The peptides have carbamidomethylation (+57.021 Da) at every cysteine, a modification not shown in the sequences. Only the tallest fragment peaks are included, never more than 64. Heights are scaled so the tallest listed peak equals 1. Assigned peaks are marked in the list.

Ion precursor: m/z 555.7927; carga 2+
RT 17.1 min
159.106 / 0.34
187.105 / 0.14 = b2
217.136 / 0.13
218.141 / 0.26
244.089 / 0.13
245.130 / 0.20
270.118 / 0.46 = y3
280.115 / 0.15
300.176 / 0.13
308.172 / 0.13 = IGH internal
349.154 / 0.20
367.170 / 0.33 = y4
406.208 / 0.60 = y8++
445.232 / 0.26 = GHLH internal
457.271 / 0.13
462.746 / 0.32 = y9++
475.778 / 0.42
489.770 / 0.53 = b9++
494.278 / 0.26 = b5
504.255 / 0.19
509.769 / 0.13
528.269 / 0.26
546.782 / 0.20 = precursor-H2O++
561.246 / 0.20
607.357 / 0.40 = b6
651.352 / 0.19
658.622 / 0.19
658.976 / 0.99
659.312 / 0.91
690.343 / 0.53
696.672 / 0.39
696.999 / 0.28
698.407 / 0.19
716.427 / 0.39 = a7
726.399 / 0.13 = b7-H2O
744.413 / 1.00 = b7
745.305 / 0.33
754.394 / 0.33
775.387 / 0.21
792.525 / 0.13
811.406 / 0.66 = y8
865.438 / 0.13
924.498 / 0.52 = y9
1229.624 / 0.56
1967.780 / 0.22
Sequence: SVIGHLHPHGG 0.99
Mods: none | Formula: C49H75N17O13 | Calculated monoisotopic mass: 1109.5730 Da | Mass error: -2.0 ppm | Cleavages seen: 7 of 10 | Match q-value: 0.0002 | Protein match: Isocitrate dehydrogenase [NAD] subunit, mitochondrial (Idh3b, Q91VA7) | Species: Mus musculus | Observed mass: 1109.571 Da | Order not shown by the fragments: S1-V2, G4-H5

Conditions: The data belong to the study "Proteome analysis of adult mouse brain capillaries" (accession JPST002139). Sample source (organism): Mus musculus. Sample conditions: time: adult. The peptides come from proteins digested with trypsin. Mass spectrometer used: TripleTOF 5600.